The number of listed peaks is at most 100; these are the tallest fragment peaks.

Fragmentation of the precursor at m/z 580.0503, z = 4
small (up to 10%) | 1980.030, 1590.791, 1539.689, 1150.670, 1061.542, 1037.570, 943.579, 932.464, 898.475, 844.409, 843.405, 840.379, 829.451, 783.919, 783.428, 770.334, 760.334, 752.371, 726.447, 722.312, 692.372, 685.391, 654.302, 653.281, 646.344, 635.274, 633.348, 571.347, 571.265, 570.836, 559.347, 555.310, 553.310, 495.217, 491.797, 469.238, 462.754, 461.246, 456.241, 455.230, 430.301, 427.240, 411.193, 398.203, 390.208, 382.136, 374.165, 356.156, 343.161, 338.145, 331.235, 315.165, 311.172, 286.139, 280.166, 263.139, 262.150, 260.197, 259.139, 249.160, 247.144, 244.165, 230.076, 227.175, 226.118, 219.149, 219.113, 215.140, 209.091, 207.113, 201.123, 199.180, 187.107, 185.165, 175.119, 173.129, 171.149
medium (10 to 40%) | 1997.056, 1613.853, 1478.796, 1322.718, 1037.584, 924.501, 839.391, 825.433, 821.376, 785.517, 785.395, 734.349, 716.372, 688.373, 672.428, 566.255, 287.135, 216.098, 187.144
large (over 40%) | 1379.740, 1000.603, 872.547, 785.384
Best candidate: DEHLASVSVGGDLIVHNLASGAR, probability 0.99
Modified residues: none
Error: -4.4 ppm
Matched intensity: 42%
Bond coverage: 17 of 22
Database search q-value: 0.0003
Order taken from the database: D1-H3, N17-L18, S20-A22
Interpreted peaks: y_1+ = 175.119, ASG internal = 216.098, GGD internal = 230.076, GDL internal = 286.139, ASGA internal = 287.135, GGDL internal = 343.161, b_3+ = 382.136, y_4+ = 390.208, b_8-H2O++ = 411.193, y_5+ = 461.246, y_9++ = 462.754, b_4+ = 495.217, b_5+ = 566.255, y_12++ = 633.348, b_6-H2O+ = 635.274, b_6+ = 653.281, y_7+ = 688.373, b_7-H2O+ = 734.349, y_16++ = 783.428, b_8-H2O+ = 821.376, y_8+ = 825.433, b_8+ = 839.391, y_9+ = 924.501, y_10+ = 1037.584, y_11+ = 1150.670, y_13+ = 1322.718, y_14+ = 1379.740, y_15+ = 1478.796

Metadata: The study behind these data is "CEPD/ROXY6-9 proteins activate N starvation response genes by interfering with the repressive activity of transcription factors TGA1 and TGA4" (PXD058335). organism=Arabidopsis thaliana. Recorded for this sample: strain: Col-0; material: root; treatment: biotin 150 µM, 1 h; extract: streptavidin pull-down of biotinylated proteins. The proteins had been digested by trypsin. Spectra from Q Exactive HF. The software merged each recognised isotope cluster into one peak at charge 1.